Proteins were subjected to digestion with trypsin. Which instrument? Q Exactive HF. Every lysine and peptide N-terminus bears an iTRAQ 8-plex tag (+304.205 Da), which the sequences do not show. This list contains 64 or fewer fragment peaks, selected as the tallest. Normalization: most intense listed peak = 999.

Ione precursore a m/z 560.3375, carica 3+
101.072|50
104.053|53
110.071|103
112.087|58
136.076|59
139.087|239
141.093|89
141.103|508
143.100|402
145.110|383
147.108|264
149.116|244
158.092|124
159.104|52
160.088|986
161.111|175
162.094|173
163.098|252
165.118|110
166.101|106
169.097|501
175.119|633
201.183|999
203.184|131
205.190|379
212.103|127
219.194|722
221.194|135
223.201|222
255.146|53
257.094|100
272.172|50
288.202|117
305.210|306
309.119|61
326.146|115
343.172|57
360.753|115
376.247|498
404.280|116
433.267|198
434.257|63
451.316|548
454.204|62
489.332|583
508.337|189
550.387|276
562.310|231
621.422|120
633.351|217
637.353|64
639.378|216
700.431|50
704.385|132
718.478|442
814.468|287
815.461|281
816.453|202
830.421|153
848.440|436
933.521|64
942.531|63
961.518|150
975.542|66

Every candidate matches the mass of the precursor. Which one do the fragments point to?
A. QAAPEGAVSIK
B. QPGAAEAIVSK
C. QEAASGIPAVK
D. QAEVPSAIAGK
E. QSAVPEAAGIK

QEAASGIPAVK (C).

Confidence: near certain, 99%
Peak assignments:
- 101.07: imm. Q
- 305.21: cleaved tag
- 433.27: b1
- 451.32: y1
- 550.39: y2
- 562.31: b2
- 621.42: y3
- 633.35: b3
- 704.39: b4
- 718.48: y4
- 830.42: b6-H2O
- 848.44: b6
- 961.52: b7
Probably co-isolated: AIPNNQVMGK, 3+, precursor 560.66. Ions: b2 489.33, y2 508.34, y3 639.38, b4 700.43, b5 814.47, b6 942.53